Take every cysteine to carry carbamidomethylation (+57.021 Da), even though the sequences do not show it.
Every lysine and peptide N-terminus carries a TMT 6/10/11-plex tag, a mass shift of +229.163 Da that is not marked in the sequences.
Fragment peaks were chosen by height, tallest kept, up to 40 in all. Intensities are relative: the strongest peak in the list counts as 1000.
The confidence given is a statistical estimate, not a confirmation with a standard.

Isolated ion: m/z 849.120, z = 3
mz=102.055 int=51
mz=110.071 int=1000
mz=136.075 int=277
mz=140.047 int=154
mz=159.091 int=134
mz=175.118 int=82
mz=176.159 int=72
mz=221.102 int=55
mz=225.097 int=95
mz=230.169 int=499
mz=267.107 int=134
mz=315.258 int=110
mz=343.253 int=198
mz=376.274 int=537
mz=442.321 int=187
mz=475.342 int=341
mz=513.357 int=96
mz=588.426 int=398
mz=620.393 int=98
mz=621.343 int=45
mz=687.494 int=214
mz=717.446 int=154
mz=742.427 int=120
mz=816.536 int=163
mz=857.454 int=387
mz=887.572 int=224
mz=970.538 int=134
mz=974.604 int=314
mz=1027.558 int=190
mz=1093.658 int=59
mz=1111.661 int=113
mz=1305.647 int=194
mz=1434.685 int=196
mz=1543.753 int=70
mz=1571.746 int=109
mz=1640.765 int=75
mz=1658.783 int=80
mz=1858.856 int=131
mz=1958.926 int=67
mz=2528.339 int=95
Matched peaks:
| m/z | ion |
|---|---|
| 376.274 | y1 +K |
| 475.342 | y2 +V |
| 588.426 | y3 +L |
| 687.494 | y4 +V |
| 816.536 | y5 +E |
| 887.572 | y6 +A |
| 974.604 | y7 +S |
| 1111.661 | y8 +H |
| 343.253 | b1 +I |
| 442.321 | b2 +V |
| 513.357 | b3 +A |
| 742.427 | b5 +ND |
| 857.454 | b6 +D |
| 970.538 | b7 +L |
| 1027.558 | b8 +G |
| 1305.647 | b10 +YD |
| 1434.685 | b11 +E |
| 1571.746 | b12 +H |
| 1658.783 | b13 +S |
| 1858.856 | b15 +AE |
| 1093.658 | y8-H2O |
| 1640.765 | b13-H2O |
| 315.258 | a1 |
| 1543.753 | a12 |
| 225.097 | internal-HS |
| 267.107 | internal-EH |
| 102.055 | imm(E) |
| 110.071 | imm(H) |
| 136.075 | imm(Y) |
| 230.169 | tag ion |
Leading candidate: IVANDDLGYDEHSAEVLVK 99%
Modified residues: only the fixed ones
Matched intensity: 87%
Bonds covered: 16 of 18
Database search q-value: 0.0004
Organism: Nematostella vectensis
Observed mass: 2544.338 Da
Residues the ladder does not order: N4-D5, Y9-D10

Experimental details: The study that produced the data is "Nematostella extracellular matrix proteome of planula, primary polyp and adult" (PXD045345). This sample is of Nematostella vectensis origin. The sample: material: decellularized mesoglea (extracellular matrix). The digest was prepared with trypsin. Instrument = Q Exactive.